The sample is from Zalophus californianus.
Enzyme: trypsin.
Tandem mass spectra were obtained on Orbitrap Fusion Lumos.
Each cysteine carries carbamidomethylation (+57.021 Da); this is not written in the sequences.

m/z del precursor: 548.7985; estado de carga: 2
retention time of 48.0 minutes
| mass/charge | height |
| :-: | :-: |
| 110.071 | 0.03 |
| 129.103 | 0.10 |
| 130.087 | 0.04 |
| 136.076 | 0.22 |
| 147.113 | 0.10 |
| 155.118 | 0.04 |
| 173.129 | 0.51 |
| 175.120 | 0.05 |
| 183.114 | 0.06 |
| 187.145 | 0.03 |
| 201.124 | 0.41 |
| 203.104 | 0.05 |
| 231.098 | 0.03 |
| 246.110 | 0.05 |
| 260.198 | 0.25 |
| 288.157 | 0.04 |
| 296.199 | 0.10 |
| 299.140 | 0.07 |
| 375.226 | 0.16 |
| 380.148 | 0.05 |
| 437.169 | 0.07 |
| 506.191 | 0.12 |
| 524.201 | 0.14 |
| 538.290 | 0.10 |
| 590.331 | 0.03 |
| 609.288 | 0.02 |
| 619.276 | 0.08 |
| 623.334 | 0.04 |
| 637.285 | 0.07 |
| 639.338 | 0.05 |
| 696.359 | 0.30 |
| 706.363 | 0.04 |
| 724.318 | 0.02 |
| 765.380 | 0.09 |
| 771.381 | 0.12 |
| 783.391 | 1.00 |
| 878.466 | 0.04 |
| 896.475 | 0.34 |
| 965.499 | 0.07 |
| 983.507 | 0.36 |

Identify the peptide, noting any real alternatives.
LSISGTYDLK
Certainty: 0.99
Next best: none

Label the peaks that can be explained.
129.10 [y1-H2O] | 130.09 [y1-NH3] | 136.08 [imm. Y] | 147.11 [y1] | 173.13 [a2] | 183.11 [b2-H2O] | 201.12 [b2] | 246.11 [int. SGT] | 260.20 [y2] | 288.16 [int. SIS] | 296.20 [b3-H2O] | 375.23 [y3] | 380.15 [int. TYD] | 437.17 [int. GTYD] | 538.29 [y4] | 639.34 [y5] | 696.36 [y6] | 765.38 [y7-H2O] | 783.39 [y7] | 878.47 [y8-H2O] | 896.48 [y8] | 965.50 [y9-H2O] | 983.51 [y9]

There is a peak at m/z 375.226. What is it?
The signal at m/z 375.226 is annotated y3: the last 3 residues (DLK), charge 1+.